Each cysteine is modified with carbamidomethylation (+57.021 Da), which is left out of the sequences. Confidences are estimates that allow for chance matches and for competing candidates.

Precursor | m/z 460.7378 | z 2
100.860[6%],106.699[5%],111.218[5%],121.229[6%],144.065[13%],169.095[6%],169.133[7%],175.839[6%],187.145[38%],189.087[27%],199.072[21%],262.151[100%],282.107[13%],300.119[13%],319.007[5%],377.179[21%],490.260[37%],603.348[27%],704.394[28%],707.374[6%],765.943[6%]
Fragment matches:
y2+ +SR	262.15
y3+ +D	377.18
y4+ +I	490.26
y5+ +I	603.35
y6+ +T	704.39
b2-H2O+	199.07
b3-H2O+	300.12
a2+	189.09
Leading candidate: DTTIIDSR, 0.99
Modified residues: none; Calculated monoisotopic mass: 919.4611 Da; Error: -0.0 ppm; Share of listed intensity explained: 69%; Bond coverage: 5 of 7; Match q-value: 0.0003; Order not shown by the fragments: D1-T2, S7-R8

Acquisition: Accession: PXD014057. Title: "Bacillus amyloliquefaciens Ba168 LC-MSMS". Origin (species): Bacillus amyloliquefaciens. The sample: strain: Ba168 (CGMCC 6462); material: culture supernatant proteins; medium: inorganic nitrogen medium (glucose, ammonium sulfate); time: 72 h; extract: ammonium sulfate precipitate, tryptic digest. Protease used: trypsin. The mass spectrometer used for acquisition was Q Exactive.